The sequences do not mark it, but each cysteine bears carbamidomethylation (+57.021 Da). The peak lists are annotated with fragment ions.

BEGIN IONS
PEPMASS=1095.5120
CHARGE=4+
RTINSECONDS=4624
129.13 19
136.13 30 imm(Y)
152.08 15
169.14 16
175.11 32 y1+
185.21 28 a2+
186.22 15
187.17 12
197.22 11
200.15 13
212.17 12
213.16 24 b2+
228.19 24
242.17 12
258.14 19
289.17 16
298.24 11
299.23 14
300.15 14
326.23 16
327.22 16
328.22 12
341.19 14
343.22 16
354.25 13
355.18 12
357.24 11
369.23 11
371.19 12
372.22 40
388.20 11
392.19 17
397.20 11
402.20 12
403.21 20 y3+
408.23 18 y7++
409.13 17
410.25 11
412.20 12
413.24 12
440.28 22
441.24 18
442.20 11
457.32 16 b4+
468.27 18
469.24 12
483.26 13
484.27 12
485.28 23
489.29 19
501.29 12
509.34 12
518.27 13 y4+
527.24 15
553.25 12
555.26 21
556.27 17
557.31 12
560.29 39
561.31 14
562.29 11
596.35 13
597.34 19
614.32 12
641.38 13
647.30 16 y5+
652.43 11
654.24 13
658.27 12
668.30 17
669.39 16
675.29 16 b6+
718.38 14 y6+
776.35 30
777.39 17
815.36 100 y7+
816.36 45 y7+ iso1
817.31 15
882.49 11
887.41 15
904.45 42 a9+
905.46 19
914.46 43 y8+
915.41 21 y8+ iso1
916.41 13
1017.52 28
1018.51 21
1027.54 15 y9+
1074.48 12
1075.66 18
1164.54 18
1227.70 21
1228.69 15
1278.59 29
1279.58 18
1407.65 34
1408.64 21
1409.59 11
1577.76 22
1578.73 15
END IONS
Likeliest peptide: IVEDM(ox)ASGLSHYLADQGFDSLQEM(ox)VGLANNNIVPAEDLDR 90%
PTMs: oxidation on M5 and oxidation on M24
Molecular formula: C186H292N50O68S2
Calculated monoisotopic mass: 4378.0369 Da
Error: -4.1 ppm
Explained intensity: 27%
Bond coverage: 11 of 39
Measured neutral mass: 4378.019 Da
Residues whose order the peaks leave open: I1-V2, E3-D4, M5-A6, S7-N31, L38-D39

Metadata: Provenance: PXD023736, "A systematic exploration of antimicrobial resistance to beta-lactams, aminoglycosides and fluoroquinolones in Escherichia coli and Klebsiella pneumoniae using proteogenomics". Source species: Escherichia coli. Overnight Mueller-Hinton II broth cultures pelleted; lysis in deoxycholate buffer with heat and sonication, reduction, alkylation, acetone precipitation, trypsin digestion; nano-LC C18 90-min gradient, Orbitrap Fusion Lumos DDA, HCD with ion trap MS/MS. The sample: material: cell pellet; medium: Mueller-Hinton II broth; time: overnight culture. Protease for the digest: trypsin. The measurements used Orbitrap Fusion Lumos as the mass spectrometer and HCD for fragmentation. Expect fragment mass errors of up to 0.5 m/z.